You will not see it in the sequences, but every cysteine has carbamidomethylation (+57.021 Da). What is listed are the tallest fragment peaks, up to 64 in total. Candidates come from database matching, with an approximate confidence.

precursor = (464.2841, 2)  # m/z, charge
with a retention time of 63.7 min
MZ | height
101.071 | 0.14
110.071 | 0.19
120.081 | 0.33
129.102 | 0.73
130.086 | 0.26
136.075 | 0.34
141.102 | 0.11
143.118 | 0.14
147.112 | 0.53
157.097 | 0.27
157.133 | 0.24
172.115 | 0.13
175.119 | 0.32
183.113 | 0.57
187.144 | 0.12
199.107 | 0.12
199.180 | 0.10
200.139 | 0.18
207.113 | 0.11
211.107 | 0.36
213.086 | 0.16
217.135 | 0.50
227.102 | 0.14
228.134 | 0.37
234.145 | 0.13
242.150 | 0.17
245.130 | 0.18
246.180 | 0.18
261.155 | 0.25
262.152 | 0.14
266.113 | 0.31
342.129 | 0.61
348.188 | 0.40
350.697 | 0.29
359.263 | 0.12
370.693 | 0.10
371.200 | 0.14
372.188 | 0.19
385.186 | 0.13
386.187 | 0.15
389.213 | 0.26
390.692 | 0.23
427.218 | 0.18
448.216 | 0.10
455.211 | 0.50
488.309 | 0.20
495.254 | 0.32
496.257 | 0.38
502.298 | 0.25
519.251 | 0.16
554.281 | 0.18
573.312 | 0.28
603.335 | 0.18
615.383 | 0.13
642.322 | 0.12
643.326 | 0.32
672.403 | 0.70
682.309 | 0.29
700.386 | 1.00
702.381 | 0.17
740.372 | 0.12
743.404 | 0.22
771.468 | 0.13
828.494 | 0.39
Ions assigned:
* 147.112 = y1
* 261.155 = y3
* 389.213 = y4
* 502.298 = y5
* 615.383 = y6
* 672.403 = y7
* 771.468 = y8
* 828.494 = y9
* 157.097 = b2
* 130.086 = y1-NH3
* 371.200 = y4-H2O
* 372.188 = y4-NH3
* 129.102 = a2
* 101.071 = imm Q
Rank 1: VGVGLIQGGK (near certain)
Modifications: none | Theoretical neutral mass: 926.5549 Da | Error: -1.4 ppm | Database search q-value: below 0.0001 | Neutral mass: 926.554 Da | Residues whose order the peaks leave open: none

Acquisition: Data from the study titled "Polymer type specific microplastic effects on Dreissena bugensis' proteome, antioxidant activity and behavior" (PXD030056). organism=Dreissena rostriformis bugensis. Conditions of this sample: material: digestive gland. Enzyme used for proteolysis: trypsin. Run on Q Exactive HF-X.